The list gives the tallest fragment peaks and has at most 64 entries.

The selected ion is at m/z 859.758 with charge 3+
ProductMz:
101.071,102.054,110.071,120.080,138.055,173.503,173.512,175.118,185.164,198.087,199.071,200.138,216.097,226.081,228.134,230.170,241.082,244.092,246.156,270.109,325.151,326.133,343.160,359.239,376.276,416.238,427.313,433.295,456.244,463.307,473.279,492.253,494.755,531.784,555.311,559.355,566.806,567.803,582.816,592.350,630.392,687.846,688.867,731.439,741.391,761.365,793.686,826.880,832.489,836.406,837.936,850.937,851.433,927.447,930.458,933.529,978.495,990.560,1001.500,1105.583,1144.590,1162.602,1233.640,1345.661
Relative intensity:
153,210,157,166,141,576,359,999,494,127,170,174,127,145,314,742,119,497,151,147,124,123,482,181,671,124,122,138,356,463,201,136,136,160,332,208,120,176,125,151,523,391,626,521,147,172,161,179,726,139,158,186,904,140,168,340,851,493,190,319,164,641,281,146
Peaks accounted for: y1 +R at 175.118, y2 +A at 246.156, y3 +L at 359.239, y5 +TV at 559.355, y6 +A at 630.392, y7 +T at 731.439, y8 +T at 832.489, y9 +T at 933.529, y10 +G at 990.560, y11 +D at 1105.583, y12 +G at 1162.602, y13 +A at 1233.640, y12-H2O at 1144.590, y14-NH3 at 1345.661, int. AGD at 244.092, imm. Q at 101.071, imm. E at 102.054, tag ion at 230.170
Candidates:
- (tmt)-QDVANNTNEEAGDGTTTATVLAR [confident, 99%]
Calculated mass: 2576.2517 Da
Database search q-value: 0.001
Neutral mass: 2576.252 Da
Termini: one end was not made by the enzyme

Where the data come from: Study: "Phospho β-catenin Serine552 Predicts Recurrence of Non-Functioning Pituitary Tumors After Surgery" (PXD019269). The sample was sourced from Homo sapiens. Sample conditions: material: pituitary tumour tissue; clinical group: non-functioning pituitary tumour; extract: TiO2 phosphopeptide enrichment; tmt channels: non-invasive/non-recurrent (126), invasive (127, 129), recurrent (130); fraction: bRPLC fraction 11. Proteolytic enzyme: trypsin. Tandem mass spectra were obtained on LTQ Orbitrap by means of HCD fragmentation.